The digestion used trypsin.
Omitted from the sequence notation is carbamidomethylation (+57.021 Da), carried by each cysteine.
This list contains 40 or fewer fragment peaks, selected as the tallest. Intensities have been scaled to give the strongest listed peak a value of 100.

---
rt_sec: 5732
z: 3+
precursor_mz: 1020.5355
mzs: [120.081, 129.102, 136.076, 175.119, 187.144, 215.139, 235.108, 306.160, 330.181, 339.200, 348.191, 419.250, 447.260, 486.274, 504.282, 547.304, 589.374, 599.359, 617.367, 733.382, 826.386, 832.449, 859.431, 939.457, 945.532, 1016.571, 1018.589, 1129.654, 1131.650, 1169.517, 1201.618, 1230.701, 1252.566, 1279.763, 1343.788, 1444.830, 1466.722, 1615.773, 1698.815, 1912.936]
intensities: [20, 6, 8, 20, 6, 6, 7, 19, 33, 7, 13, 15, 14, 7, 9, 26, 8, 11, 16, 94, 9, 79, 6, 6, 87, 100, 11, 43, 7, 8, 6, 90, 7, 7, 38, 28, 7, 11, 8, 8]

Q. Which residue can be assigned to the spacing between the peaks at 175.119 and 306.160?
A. The match is methionine (M): gap 131.041, residue mass 131.040.

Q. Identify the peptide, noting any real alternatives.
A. FSLVGIGGQDLNDGNQTLTLALVWQLMR (very high, 99%)

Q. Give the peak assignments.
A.
- 175.119: y1
- 306.160: y2
- 547.304: y4
- 733.382: y5
- 832.449: y6
- 945.532: y7
- 1016.571: y8
- 1129.654: y9
- 1230.701: y10
- 1343.788: y11
- 1444.830: y12
- 235.108: b2
- 348.191: b3
- 447.260: b4
- 504.282: b5
- 617.367: b6
- 1201.618: b12
- 1615.773: b16
- 330.181: b3-H2O
- 486.274: b5-H2O
- 599.359: b6-H2O
- 1698.815: b17-H2O
- 1912.936: b19-H2O
- 589.374: a6
- 187.144: int. TL-CO
- 215.139: int. TL
- 120.081: imm. F

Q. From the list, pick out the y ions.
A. y1, y2, y4, y5, y6, y7, y8, y9, y10, y11 and y12.

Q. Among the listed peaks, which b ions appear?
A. b2, b3, b4, b5, b6, b12 and b16.

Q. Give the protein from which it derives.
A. Plastin-3 (PLS3, P13797), residues 476 to 503.

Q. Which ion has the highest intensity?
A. m/z 1016.571 is labelled y8, which refers to the last 8 residues (ALVWQLMR), charge 1+.